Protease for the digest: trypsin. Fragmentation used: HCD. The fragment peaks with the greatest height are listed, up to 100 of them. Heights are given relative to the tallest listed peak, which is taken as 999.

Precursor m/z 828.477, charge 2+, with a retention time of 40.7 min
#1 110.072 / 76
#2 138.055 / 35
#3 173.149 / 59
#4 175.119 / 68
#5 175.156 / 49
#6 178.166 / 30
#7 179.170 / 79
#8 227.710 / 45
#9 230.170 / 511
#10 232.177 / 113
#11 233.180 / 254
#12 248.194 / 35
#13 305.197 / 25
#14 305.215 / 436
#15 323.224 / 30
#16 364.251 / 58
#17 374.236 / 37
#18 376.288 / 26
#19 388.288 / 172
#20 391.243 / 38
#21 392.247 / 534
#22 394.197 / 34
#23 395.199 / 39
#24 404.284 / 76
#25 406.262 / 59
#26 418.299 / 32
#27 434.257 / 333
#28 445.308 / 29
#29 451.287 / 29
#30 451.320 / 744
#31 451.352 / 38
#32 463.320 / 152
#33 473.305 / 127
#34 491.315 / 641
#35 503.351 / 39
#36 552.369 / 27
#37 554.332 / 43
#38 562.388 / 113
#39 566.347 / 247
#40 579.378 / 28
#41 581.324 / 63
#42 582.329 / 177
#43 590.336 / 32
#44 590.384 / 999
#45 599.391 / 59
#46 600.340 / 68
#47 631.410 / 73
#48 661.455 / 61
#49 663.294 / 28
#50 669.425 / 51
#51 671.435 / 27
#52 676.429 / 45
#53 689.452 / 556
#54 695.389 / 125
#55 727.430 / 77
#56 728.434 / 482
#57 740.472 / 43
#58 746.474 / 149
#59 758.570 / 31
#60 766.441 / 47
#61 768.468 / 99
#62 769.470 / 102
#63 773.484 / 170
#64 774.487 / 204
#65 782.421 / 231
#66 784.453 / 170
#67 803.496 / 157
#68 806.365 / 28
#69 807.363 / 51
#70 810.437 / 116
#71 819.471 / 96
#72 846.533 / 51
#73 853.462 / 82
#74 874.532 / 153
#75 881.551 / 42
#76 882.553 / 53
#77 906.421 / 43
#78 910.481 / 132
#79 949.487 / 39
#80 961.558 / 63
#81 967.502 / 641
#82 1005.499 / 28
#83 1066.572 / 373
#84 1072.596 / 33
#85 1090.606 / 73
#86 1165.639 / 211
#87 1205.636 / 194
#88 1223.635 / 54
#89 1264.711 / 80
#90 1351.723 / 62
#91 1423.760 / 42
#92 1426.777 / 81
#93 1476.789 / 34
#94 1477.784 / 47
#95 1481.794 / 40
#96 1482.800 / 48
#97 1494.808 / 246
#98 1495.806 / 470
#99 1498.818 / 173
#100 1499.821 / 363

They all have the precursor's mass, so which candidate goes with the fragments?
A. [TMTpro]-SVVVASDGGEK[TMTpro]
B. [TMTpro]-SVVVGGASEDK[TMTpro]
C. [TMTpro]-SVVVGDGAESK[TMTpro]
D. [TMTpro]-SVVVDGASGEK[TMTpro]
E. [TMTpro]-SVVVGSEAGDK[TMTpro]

[TMTpro]-SVVVGGASEDK[TMTpro], option B. The counts of b and y ions that match are 10 for A, 20 for B, 12 for C, 10 for D and 14 for E.

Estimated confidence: 0.99
Labelled peaks: 305.215 = tag ion | 364.251 = a1 | 392.247 = b1 | 451.320 = y1 | 463.320 = a2 | 473.305 = b2-18 | 491.315 = b2 | 562.388 = a3 | 566.347 = y2 | 590.384 = b3 | 661.455 = a4 | 671.435 = b4-18 | 689.452 = b4 | 695.389 = y3 | 746.474 = b5 | 782.421 = y4 | 803.496 = b6 | 819.471 = precursor-18^2+ | 846.533 = a7 | 853.462 = y5 | 874.532 = b7 | 910.481 = y6 | 949.487 = y7-18 | 961.558 = b8 | 967.502 = y7 | 1066.572 = y8 | 1072.596 = b9-18 | 1090.606 = b9 | 1165.639 = y9 | 1205.636 = b10 | 1264.711 = y10